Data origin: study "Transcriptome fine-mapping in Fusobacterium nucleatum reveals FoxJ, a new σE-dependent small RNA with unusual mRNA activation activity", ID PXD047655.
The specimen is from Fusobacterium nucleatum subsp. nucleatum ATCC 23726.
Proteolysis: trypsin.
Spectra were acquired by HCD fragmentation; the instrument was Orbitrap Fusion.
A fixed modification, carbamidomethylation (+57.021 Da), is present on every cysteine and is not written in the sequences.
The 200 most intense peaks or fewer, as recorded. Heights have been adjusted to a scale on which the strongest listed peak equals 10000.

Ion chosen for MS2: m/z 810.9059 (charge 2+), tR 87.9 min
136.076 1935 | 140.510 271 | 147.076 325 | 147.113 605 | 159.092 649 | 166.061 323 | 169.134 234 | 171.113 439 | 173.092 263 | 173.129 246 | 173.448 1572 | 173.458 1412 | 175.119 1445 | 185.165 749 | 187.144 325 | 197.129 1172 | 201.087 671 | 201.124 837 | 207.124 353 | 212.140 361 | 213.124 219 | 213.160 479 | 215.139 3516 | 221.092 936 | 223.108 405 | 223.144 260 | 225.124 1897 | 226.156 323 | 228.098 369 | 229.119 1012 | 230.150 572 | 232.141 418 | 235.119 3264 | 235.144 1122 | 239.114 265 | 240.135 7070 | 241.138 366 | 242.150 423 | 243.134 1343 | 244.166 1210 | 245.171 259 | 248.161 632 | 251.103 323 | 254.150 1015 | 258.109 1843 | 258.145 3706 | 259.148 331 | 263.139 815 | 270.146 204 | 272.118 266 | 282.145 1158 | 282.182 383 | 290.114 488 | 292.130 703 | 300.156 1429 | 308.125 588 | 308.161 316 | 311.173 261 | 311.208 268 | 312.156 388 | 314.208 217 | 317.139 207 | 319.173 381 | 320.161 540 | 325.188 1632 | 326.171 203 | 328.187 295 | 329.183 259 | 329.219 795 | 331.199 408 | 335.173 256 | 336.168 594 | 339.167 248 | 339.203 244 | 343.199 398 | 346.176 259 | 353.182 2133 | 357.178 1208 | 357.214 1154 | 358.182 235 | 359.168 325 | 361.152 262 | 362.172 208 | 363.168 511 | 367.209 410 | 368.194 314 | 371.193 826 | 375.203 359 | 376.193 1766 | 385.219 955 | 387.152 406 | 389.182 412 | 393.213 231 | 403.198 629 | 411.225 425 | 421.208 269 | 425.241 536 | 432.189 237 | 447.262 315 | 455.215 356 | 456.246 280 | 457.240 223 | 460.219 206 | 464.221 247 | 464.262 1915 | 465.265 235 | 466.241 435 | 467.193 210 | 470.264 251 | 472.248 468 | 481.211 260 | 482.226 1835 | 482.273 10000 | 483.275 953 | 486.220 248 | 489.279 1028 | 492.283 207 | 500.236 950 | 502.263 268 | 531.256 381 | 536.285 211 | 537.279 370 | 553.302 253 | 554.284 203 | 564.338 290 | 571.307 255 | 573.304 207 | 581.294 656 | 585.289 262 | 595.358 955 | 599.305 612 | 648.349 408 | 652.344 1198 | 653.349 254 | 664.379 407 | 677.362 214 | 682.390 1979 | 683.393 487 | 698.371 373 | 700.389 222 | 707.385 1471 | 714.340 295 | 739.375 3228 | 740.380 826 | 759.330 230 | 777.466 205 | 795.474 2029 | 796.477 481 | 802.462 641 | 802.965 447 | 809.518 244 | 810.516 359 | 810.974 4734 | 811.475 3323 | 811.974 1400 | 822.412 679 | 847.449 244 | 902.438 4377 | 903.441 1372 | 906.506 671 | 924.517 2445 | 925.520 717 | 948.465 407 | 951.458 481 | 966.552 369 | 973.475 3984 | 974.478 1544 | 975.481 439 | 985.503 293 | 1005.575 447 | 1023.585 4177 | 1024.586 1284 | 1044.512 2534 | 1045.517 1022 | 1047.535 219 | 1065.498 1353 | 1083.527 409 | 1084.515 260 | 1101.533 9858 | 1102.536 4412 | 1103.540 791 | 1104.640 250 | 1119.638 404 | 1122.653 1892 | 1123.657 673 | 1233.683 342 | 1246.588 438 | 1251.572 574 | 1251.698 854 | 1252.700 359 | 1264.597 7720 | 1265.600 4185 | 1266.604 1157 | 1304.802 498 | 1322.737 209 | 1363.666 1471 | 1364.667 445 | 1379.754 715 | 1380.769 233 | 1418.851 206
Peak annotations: 1101.533 -> y11, 1264.597 -> y12, 240.135 -> b3-H2O, 1102.536 -> y11 M+1, 902.438 -> y8, 1265.600 -> y12 M+1, 973.475 -> y9, 258.145 -> b3, 739.375 -> y7, 1044.512 -> y10, 136.076 -> immonium Y, 376.193 -> y4, 974.478 -> y9 M+1, 1363.666 -> y13, 175.119 -> y1, 903.441 -> y8 M+1, 652.344 -> y6, 1266.604 -> y12 M+2, 357.214 -> b4, 489.279 -> y5, 1045.517 -> y10 M+1, 740.380 -> y7 M+1, 329.219 -> a4, 1103.540 -> y11 M+2, 292.130 -> YGA internal, 230.150 -> a3, 320.161 -> VYG internal, 363.168 -> YGAA internal, 951.458 -> b10-H2O, 472.248 -> y5-NH3, 1364.667 -> y13 M+1, 975.481 -> y9 M+2, 1246.588 -> y12-H2O, 232.141 -> y2, 1083.527 -> y11-H2O, 319.173 -> y3, 241.138 -> b3-H2O M+1, 259.148 -> b3 M+1, 359.168 -> y4-NH3, 421.208 -> SYLG internal, 502.263 -> b5-H2O, 1084.515 -> y11-NH3, 653.349 -> y6 M+1, 339.203 -> b4-H2O, 358.182 -> y4-H2O
Peptide call: GSIVYGAAYSYLGSGR (confidence 99%)
Chemical formula: C73H109N19O23
Mass error: +1.8 ppm
Share of listed intensity explained: 40%
Cleavages seen: 13 of 15
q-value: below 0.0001
Protein match: Outer membrane autotransporter barrel domain protein (HMPREF0397_1639, D5REK4)
Protein positions: 518-533
Taxon: Fusobacterium nucleatum
Neutral mass: 1619.797 Da
Apparently also in the isolation window: ELGAEVVEISLPHTK (2+), giving 147.113 -> y1, 243.134 -> b2, 248.161 -> y2, 300.156 -> b3, 371.193 -> b4, 385.219 -> y3, 482.273 -> y4, 500.236 -> b5, 595.358 -> y5, 599.305 -> b6, 682.390 -> y6, 698.371 -> b7, 795.474 -> y7, 924.517 -> y8, 1023.585 -> y9, 1122.653 -> y10, 1251.698 -> y11, 1322.737 -> y12, 1379.754 -> y13